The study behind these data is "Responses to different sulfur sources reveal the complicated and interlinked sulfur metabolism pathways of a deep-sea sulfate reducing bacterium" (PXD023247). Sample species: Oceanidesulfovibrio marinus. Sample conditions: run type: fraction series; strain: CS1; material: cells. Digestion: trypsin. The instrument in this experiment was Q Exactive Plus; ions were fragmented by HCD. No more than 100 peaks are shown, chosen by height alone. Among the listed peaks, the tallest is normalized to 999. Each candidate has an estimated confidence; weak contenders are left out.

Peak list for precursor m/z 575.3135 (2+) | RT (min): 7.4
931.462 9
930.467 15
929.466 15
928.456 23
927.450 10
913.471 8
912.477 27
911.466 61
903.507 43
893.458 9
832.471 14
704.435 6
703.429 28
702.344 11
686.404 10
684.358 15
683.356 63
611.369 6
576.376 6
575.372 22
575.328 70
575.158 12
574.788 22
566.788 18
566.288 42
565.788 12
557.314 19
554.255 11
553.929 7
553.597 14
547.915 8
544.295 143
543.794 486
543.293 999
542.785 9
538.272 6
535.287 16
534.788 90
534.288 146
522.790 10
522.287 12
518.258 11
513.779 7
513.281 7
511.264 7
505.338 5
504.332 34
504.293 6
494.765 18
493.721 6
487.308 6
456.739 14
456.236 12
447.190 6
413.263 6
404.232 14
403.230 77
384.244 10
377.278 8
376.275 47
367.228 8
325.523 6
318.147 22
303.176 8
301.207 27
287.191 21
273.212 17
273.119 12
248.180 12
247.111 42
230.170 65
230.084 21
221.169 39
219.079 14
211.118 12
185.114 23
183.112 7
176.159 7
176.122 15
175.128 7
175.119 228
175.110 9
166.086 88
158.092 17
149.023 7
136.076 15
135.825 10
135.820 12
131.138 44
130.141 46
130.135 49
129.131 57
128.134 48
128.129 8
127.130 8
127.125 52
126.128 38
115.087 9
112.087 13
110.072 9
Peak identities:
376.28 → y1
504.33 → y2
703.43 → y4
832.47 → y5
903.51 → y6
247.11 → b2
318.15 → b3
447.19 → b4
487.31 → y2-NH3
686.40 → y4-NH3
183.11 → b2-CH4SO
230.17 → tag ion
126.13 → tag reporter
127.13 → tag reporter
127.13 → tag reporter
128.13 → tag reporter
128.13 → tag reporter
129.13 → tag reporter
130.14 → tag reporter
130.14 → tag reporter
131.14 → tag reporter
377.28 → y1 iso1
505.34 → y2 iso1
704.44 → y4 iso1
Interpretation: VM[Oxidation]AEQAQK[TMT6plex]
Confidence: likely, 80%
Other contenders: none close
Neutral mass: 1148.612 Da